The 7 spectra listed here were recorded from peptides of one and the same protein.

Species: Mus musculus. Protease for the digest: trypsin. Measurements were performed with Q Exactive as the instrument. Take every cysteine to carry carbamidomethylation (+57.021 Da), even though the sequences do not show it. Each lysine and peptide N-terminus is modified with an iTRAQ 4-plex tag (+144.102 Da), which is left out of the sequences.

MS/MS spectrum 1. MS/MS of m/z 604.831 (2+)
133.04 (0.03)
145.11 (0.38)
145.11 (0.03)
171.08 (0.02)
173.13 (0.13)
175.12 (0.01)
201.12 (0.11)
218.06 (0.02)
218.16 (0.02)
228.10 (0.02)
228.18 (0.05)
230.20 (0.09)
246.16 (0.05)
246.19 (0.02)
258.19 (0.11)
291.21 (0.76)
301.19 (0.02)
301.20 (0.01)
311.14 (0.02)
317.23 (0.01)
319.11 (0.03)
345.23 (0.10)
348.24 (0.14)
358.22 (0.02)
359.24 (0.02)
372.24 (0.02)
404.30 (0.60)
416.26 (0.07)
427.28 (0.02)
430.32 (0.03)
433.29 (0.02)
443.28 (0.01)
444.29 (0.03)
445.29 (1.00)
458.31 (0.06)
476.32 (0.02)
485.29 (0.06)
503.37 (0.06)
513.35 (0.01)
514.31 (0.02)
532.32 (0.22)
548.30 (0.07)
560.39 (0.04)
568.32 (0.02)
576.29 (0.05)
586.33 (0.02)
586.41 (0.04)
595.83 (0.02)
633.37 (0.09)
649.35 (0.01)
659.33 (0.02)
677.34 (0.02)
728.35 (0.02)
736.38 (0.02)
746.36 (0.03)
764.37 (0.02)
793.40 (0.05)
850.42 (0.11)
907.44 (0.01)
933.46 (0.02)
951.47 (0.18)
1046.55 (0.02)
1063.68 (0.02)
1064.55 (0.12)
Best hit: ITGCTSPGK
Confidence in the match: high
Peak labels:
133.04: immonium C(cam)
145.11: tag ion
218.06: internal-GC
230.20: a1
258.19: b1
291.21: y1
319.11: internal-TGC
348.24: y2
359.24: b2
416.26: b3
427.28: y3-H2O
445.29: y3
514.31: y4-H2O
532.32: y4
548.30: a4
576.29: b4
595.83: p-H2O 2+
633.37: y5
649.35: a5
659.33: b5-H2O
677.34: b5
736.38: a6
746.36: b6-H2O
764.37: b6
793.40: y6
850.42: y7
933.46: y8-H2O
951.47: y8

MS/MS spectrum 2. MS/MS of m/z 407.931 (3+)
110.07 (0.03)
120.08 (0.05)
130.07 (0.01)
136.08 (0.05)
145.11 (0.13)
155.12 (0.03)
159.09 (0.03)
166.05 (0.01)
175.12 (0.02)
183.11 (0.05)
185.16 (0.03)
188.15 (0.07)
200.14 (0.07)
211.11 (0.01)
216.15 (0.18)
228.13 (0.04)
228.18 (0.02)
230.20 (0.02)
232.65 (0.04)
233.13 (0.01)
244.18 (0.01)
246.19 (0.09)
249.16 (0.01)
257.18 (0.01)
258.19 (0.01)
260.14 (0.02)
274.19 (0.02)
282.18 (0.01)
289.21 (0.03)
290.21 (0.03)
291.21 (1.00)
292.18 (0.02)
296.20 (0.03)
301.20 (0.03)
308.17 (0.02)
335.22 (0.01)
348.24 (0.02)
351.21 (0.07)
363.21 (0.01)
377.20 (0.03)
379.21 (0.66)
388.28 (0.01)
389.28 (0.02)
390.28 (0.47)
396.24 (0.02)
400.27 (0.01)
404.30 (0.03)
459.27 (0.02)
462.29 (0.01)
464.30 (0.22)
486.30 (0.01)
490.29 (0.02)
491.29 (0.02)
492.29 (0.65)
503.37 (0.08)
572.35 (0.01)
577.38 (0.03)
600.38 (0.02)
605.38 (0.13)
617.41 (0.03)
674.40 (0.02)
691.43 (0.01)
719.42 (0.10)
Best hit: AYILNLVK
Confidence in the match: high
Peak labels:
136.08: immonium Y
145.11: tag ion
188.15: a1
200.14: internal-LN-CO
216.15: b1
228.13: internal-LN
274.19: y1-NH3
291.21: y1
351.21: a2
379.21: b2
390.28: y2
464.30: a3
492.29: b3
503.37: y3
577.38: a4
600.38: y4-NH3
605.38: b4
617.41: y4
691.43: a5
719.42: b5

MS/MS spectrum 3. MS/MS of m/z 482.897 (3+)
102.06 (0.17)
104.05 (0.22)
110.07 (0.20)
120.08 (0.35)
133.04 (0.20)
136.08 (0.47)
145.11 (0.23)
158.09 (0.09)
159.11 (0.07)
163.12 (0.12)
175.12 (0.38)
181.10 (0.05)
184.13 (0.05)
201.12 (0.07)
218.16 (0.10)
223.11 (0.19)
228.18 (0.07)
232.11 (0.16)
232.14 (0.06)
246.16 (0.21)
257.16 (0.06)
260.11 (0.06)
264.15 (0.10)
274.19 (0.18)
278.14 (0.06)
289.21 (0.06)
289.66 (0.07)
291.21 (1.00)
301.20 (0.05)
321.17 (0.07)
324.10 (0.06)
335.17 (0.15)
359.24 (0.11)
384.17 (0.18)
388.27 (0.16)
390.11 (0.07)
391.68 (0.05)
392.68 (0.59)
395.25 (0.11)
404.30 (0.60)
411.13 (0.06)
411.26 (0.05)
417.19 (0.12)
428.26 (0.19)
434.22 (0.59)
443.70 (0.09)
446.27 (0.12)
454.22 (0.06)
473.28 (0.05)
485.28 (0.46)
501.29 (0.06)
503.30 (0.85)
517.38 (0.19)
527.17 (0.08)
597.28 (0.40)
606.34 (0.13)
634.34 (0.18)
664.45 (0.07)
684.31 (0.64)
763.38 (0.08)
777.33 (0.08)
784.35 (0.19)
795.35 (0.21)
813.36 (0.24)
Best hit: TLSGMESYCVR
Confidence in the match: high
Peak labels:
102.06: immonium E
104.05: immonium M
133.04: immonium C(cam)
136.08: immonium Y
145.11: tag ion
158.09: y1-NH3
175.12: y1
201.12: internal-LS
218.16: a1
232.11: internal-CV-CO
246.16: b1
257.16: y2-NH3
260.11: internal-CV
274.19: y2
324.10: internal-YC
359.24: b2
411.13: internal-SYC
417.19: y3-NH3
428.26: b3-H2O
434.22: y3
446.27: b3
485.28: b4-H2O
503.30: b4
597.28: y4
606.34: a5
634.34: b5
684.31: y5
763.38: b6
795.35: y6-H2O
813.36: y6

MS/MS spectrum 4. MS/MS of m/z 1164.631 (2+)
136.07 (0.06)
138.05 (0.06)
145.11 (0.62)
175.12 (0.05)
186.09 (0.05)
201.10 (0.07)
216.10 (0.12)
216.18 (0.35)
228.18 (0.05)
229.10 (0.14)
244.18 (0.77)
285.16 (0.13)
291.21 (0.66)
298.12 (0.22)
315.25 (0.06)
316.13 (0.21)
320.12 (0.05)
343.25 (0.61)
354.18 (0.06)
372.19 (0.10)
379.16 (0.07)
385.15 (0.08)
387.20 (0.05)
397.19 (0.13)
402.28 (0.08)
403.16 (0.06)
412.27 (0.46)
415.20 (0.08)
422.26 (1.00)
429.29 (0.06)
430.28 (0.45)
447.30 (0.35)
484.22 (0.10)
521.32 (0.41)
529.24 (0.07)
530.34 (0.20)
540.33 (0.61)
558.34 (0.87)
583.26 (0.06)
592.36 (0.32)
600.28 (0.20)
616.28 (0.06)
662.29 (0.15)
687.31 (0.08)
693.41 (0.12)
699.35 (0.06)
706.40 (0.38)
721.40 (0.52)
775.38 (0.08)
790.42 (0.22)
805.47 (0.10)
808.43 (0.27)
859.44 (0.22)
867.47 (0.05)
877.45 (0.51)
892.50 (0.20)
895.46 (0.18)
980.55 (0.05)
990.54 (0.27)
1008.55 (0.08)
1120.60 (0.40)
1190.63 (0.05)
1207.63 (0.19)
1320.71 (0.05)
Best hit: VVSQYSSLLSPMSVNAVMK
Confidence in the match: high
Peak labels:
136.07: immonium Y
145.11: tag ion
186.09: internal-NA
201.10: internal-PM-CO
216.10: internal-SQ
216.18: a1
229.10: internal-PM
244.18: b1
285.16: internal-VNA
291.21: y1
298.12: internal-SPM-H2O
315.25: a2
316.13: internal-SPM
343.25: b2
372.19: internal-SVNA
379.16: internal-SQY
402.28: a3
403.16: internal-SPMS
412.27: b3-H2O
415.20: internal-PMSV
422.26: y2
430.28: b3
521.32: y3
529.24: internal-PMSVN
530.34: a4
540.33: b4-H2O
558.34: b4
592.36: y4
600.28: internal-PMSVNA
693.41: a5
706.40: y5
721.40: b5
790.42: b6-H2O
805.47: y6
808.43: b6
867.47: a7
877.45: b7-H2O
892.50: y7
895.46: b7
980.55: a8
990.54: b8-H2O
1008.55: b8
1120.60: y9
1207.63: y10
1320.71: y11

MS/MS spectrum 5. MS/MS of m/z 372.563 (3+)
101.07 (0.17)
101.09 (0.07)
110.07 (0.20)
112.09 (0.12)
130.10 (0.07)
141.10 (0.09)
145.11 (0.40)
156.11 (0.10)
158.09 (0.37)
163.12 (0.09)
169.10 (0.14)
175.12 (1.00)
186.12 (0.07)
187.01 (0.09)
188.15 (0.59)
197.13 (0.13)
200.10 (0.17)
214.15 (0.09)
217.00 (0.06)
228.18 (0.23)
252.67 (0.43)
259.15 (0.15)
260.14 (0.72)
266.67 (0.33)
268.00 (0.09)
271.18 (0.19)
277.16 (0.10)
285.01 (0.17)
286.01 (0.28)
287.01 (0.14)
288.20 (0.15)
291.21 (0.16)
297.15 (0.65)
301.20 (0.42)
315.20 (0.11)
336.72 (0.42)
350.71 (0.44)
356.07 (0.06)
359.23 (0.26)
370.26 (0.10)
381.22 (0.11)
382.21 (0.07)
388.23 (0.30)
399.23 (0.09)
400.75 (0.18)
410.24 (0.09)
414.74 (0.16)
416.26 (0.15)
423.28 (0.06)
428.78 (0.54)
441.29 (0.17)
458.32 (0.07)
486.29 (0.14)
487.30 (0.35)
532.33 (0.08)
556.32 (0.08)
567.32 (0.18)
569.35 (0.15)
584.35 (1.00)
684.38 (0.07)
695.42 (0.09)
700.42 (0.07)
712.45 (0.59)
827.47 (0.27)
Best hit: DKPAQIR
Confidence in the match: high
Peak labels:
101.07: immonium Q
112.09: immonium R-NH3
141.10: internal-PA-CO
145.11: tag ion
158.09: y1-NH3
169.10: internal-PA
175.12: y1
200.10: internal-AQ
260.14: b1
266.67: b2 2+
271.18: y2-NH3
288.20: y2
297.15: internal-PAQ
315.20: b3 2+
350.71: b4 2+
370.26: internal-KP
399.23: y3-NH3
410.24: internal-PAQI
414.74: b5 2+
416.26: y3
428.78: y6 2+
441.29: internal-KPA
487.30: y4
532.33: b2
567.32: y5-NH3
569.35: internal-KPAQ
584.35: y5
700.42: b4

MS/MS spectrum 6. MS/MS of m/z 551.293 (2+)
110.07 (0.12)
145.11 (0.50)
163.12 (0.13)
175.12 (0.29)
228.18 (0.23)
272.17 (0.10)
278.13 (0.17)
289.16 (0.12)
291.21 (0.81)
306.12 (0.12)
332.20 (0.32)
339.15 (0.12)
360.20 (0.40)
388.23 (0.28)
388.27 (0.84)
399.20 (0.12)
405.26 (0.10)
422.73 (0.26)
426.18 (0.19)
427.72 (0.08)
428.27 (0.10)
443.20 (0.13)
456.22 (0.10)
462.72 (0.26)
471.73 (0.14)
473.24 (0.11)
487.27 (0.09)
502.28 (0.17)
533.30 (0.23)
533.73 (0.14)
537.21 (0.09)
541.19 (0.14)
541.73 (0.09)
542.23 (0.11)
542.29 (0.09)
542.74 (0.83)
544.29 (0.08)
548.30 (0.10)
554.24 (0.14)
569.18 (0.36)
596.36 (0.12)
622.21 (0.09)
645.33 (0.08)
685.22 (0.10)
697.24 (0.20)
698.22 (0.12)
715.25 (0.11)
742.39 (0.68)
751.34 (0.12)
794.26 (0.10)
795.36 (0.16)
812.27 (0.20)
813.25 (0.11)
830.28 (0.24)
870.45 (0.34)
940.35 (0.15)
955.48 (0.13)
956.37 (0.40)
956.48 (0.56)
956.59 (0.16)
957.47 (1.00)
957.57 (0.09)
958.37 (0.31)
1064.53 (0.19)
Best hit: SGAPTAGPGSR
Confidence in the match: high
Peak labels:
145.11: tag ion
175.12: y1
289.16: b2
332.20: a3
360.20: b3
399.20: y4-NH3
456.22: y5-NH3
473.24: y5
542.29: p-H2O 2+
544.29: y6
645.33: y7
742.39: y8
870.45: y10

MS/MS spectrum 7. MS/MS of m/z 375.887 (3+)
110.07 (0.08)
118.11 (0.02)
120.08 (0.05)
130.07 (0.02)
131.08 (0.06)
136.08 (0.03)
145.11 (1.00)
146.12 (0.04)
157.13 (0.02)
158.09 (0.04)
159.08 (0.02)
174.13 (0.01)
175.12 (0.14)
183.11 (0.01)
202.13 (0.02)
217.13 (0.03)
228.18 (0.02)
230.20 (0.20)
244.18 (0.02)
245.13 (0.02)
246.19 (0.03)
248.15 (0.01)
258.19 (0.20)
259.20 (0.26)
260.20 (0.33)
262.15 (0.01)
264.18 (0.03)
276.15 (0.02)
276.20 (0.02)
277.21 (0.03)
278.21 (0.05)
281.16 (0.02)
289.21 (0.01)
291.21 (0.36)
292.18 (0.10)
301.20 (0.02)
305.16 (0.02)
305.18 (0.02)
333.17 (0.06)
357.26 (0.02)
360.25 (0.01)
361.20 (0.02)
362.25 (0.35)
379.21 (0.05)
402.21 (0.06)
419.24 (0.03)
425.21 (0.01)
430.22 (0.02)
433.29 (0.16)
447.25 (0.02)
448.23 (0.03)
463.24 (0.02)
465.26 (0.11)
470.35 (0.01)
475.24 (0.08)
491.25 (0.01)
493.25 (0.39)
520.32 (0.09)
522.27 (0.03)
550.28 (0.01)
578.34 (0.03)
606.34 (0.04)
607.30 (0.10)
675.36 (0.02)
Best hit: FSNISAAK
Confidence in the match: high
Peak labels:
120.08: immonium F
145.11: tag ion
264.18: a1
291.21: y1
292.18: b1
361.20: b2-H2O
362.25: y2
379.21: b2
433.29: y3
465.26: a3
475.24: b3-H2O
493.25: b3
520.32: y4
578.34: a4
606.34: b4
675.36: b5-H2O

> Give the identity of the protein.
T-complex protein 1 subunit delta (Cct4, P80315).

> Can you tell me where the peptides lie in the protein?
SGAPTAGPGSR (9-19), DKPAQIR (28-34), FSNISAAK (35-42), VVSQYSSLLSPMSVNAVMK (175-193), AYILNLVK (281-288), ITGCTSPGK (376-384), TLSGMESYCVR (442-452).

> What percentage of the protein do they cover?
73 of its 539 residues (14%).